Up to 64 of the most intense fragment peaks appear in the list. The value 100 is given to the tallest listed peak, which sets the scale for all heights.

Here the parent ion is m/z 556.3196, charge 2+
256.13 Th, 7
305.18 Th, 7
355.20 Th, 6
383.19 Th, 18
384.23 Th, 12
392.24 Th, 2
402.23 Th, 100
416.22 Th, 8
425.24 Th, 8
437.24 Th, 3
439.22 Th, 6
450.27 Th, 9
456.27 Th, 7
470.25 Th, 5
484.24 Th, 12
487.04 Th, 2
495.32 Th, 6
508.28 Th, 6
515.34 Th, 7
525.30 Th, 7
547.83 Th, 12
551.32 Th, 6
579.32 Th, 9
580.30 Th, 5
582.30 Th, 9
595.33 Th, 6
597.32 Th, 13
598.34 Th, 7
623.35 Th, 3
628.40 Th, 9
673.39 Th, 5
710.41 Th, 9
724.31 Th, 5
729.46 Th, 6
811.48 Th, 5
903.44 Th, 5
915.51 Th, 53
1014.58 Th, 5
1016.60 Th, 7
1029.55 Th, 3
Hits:
  PVDATLIPTGK: 99%
Modifications: none
Elemental formula: C50H86N12O16
Monoisotopic mass: 1110.6285 Da
Precursor error: -3.4 ppm
Matched intensity: 59%
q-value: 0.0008
Matched peaks:
int. PTG	256.13
y3	305.18
a4	355.20
b4	383.19
y8-NH3(2+)	392.24
y4	402.23
b5	484.24
b6-H2O	579.32
b6	597.32
y6	628.40
b7	710.41
y9	915.51
y10	1014.58

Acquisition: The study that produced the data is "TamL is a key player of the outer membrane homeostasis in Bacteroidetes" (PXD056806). The biological material was derived from Flavobacterium johnsoniae. Sample conditions: medium: CYE medium. Digestion protease: trypsin. The instrument used was timsTOF Pro.